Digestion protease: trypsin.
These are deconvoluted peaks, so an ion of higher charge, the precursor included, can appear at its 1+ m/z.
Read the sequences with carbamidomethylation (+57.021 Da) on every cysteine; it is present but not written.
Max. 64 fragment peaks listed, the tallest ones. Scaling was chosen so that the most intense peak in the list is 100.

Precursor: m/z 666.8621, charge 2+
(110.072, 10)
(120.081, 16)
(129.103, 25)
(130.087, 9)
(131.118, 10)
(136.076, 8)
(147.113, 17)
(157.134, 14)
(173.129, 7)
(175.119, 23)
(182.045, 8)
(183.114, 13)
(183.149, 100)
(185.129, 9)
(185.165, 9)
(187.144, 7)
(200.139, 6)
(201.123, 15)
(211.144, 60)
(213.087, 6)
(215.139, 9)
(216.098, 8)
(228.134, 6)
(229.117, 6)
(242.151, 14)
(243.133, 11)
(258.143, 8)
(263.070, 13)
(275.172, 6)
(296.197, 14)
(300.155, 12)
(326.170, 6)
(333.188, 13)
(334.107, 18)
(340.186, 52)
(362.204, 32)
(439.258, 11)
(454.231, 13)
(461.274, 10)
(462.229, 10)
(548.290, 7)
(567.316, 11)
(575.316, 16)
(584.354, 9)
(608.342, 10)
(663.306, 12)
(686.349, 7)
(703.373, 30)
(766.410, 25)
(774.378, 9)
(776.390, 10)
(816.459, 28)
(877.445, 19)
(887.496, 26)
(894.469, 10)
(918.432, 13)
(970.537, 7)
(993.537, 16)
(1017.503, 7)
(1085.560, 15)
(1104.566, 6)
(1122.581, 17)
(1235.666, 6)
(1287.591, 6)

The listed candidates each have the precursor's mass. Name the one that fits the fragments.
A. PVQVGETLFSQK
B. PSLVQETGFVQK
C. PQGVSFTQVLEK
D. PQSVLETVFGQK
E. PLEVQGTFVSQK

It's E: PLEVQGTFVSQK.

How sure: 0.99
Annotation:
- y1 +K, 147.113
- y2 +Q, 275.172
- y3 +S, 362.204
- y4 +V, 461.274
- y5 +F, 608.342
- y7 +GT, 766.410
- y8 +Q, 894.469
- y9 +V, 993.537
- y10 +E, 1122.581
- y11 +L, 1235.666
- b2 +PL, 211.144
- b3 +E, 340.186
- b4 +V, 439.258
- b5 +Q, 567.316
- y1-H2O, 129.103
- y1-NH3, 130.087
- y2-NH3, 258.143
- y8-NH3, 877.445
- y10-H2O, 1104.566
- a2, 183.149
- int VQ-CO, 200.139
- int EV-CO, 201.123
- int LE-CO, 215.139
- int SQ, 216.098
- int VQ, 228.134
- int EV, 229.117
- int LE, 243.133
- immonium F, 120.081